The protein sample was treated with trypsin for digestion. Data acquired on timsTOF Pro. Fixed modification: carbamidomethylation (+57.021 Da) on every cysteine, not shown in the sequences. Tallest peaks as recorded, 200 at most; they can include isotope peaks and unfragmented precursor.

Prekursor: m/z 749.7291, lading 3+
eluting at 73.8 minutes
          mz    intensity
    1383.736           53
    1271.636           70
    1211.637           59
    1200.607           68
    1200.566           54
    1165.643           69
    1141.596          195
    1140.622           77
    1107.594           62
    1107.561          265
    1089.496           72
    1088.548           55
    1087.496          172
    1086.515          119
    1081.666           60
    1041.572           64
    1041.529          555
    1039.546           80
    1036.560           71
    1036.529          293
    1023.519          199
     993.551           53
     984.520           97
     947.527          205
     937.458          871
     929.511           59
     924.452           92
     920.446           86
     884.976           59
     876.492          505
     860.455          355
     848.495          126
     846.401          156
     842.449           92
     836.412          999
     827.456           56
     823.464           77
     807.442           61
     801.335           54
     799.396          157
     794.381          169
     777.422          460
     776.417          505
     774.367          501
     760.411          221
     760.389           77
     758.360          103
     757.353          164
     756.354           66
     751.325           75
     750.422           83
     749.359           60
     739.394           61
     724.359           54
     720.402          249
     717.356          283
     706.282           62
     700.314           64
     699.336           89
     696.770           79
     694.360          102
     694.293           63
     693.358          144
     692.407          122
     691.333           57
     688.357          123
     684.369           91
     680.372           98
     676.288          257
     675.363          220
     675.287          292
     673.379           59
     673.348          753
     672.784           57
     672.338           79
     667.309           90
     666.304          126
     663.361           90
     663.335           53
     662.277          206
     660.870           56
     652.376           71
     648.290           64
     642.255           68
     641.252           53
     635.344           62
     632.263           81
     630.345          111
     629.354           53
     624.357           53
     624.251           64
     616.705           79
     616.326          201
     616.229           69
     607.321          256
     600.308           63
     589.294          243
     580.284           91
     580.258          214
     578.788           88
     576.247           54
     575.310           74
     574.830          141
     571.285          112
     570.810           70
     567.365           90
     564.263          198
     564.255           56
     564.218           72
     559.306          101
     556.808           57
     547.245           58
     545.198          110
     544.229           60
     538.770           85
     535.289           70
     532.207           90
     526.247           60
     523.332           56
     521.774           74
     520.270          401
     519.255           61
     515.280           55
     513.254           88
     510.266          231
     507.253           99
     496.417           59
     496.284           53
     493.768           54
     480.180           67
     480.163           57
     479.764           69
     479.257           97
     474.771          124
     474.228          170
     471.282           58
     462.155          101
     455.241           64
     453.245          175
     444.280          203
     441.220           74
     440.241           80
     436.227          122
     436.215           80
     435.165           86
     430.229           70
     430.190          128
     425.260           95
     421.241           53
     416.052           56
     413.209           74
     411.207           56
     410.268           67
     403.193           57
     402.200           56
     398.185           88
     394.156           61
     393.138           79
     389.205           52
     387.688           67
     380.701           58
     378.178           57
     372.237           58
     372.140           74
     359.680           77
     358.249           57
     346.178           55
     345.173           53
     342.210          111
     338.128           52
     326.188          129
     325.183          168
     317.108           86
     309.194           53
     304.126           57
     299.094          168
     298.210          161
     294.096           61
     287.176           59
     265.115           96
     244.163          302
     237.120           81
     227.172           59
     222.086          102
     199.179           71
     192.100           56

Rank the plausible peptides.
YTPVQQGPLGVAVTYGGDSIPK
Chance of being right: 0.99

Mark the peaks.
y8 836.412; y9 937.458; y7 673.348; b10 1041.529; b7 774.367; y2 244.163; y10 1036.529; b6 717.356; y11 1107.561; int. PVQQGP 607.321; b5 589.294; int. PVQQG 510.266; y4 444.280; y6 616.326; b10-H2O 1023.519; int. PVQQ 453.245; int. PVQ 325.183; b7-NH3 757.353; b5-H2O 571.285; b7-NH3 M+1 758.360; y5 559.306; b9 984.520; b2 265.115; b6-H2O 699.336; int. GGDS 317.108; y9-NH3 920.446; a2 237.120; int. YGGD 393.138; int. VQQG 413.209; b7-H2O 756.354; y18-H2O++ 884.976; b12 1211.637

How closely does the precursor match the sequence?
theoretical_mz=749.7267; error=+3.2 ppm.

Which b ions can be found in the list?
b2, b5, b6, b7, b9, b10 and b12.

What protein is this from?
Filamin-A isoform X1 (LOC100380643, A0A1S3LGS3, Salmo salar), residues 939 to 960; number of other genes with the same peptide: 1.